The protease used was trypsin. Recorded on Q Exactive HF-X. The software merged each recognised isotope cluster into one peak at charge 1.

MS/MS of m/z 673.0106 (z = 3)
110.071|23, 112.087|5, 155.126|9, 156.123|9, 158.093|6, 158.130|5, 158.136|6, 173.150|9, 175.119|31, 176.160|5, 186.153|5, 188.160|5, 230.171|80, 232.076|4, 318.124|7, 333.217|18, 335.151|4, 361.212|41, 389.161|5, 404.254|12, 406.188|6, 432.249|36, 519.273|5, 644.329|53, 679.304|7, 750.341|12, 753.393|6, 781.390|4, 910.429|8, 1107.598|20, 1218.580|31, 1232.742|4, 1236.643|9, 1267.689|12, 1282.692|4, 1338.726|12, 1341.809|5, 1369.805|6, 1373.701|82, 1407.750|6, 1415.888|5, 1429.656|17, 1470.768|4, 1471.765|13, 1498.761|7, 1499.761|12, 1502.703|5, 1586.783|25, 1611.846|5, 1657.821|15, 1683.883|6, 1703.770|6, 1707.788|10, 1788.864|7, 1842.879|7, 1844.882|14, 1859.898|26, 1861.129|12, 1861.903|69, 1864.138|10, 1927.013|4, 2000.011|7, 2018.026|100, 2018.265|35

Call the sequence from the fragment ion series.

The precursor, m/z 673.0106 with charge state 3+, has neutral mass 2016.010 Da.

The y-ion series, read from the C-terminus, with a start of 19.018 (water plus a proton):
y1 175.119: +156.101 = R
y2 335.151: +160.032 = C(+57.02)
y3 406.188: +71.037 = A
y4 519.273: +113.085 = L/I
y5 679.304: +160.031 = C(+57.02)
y6 750.341: +71.037 = A
y7 1107.598: +357.257 = K(+229.16)
y8 1236.643: +129.045 = E
y9 1373.701: +137.058 = H
Spacing between the final y ion and MH+: 643.32 = residues not identified by this step

b series, N-terminal end first, starting from the mass of a proton (1.007):
b1 361.212: +360.205 = M with the terminal +229.16
b2 432.249: +71.037 = A
b4 644.329: +212.080 = tentatively D + P, order unknown
b5 781.390: +137.061 = H
b6 910.429: +129.039 = E
b7 1267.689: +357.260 = K(+229.16)
b8 1338.726: +71.037 = A
b9 1498.761: +160.035 = C(+57.02)
b10 1611.846: +113.085 = L/I
Last b ion to whole peptide (MH+, less water): 387.16 = residues not identified by this step

So far the sequence reads (+229.16)-MA(212.080 Da)HEK(+229.16)AC(+57.02)LAC(+57.02)R, with masses in place of the unread parts. Each L may be isoleucine.

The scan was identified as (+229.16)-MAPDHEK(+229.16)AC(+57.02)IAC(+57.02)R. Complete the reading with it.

Gap 212.080 -> PD (212.080)
Peptide mass: 2016.011 Da (calculated).

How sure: 0.99
Fragment annotation: imm(H) = 110.07, imm(R-NH3) = 112.09, y1-NH3 = 158.09, y1 = 175.12, whole tag = 230.17, int. AC(+57.02) = 232.08, y2-NH3 = 318.12, a1 = 333.22, y2 = 335.15, b1 = 361.21, y3-NH3 = 389.16, a2 = 404.25, y3 = 406.19, b2 = 432.25, y4 = 519.27, b4 = 644.33, y5 = 679.30, y6 = 750.34, a5 = 753.39, b5 = 781.39, b6 = 910.43, y7 = 1107.60, y8 = 1236.64, b7 = 1267.69, b8 = 1338.73, y9 = 1373.70, a9 = 1470.77, b9 = 1498.76, b9 isotope = 1499.76, b10 = 1611.85